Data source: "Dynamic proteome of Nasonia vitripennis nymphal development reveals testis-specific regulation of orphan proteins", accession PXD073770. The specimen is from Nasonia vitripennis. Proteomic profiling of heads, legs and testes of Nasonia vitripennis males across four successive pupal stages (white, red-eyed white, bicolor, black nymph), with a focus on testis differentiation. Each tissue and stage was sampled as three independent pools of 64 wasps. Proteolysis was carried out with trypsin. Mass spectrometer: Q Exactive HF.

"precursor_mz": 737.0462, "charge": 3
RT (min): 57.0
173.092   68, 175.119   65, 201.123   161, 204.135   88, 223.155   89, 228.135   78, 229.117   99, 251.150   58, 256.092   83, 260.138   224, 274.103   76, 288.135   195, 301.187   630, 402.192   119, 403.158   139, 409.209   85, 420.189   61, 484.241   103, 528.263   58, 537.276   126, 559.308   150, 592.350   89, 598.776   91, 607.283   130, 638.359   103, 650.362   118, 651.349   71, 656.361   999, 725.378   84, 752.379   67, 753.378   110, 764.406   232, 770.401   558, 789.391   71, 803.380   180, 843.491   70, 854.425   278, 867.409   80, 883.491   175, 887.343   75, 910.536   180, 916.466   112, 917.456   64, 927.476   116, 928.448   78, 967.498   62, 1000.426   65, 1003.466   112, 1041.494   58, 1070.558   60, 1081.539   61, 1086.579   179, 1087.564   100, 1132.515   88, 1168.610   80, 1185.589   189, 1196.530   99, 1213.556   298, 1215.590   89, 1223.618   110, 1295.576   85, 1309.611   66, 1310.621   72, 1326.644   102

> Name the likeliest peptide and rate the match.
IAHSGAINYNGDLLNPPDVTK
Conf.: firm

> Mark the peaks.
559.308,y5
656.361,y6
770.401,y7
883.491,y8
1168.610,y11
537.276,b6
650.362,b7
764.406,b8
927.476,b9
1213.556,b12
607.283,b12(2+)
1326.644,b13
638.359,y6-H2O
753.378,y7-NH3
260.138,b6-H2O(2+)
1196.530,b12-NH3
598.776,b12-NH3(2+)
1309.611,b13-NH3
201.123,internal VT
228.135,internal IN
229.117,internal DL
409.209,internal PPDV
1310.621,b13-NH3 iso1

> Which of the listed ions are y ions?
y5, y6, y7, y8 and y11.

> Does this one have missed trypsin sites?
Zero missed sites.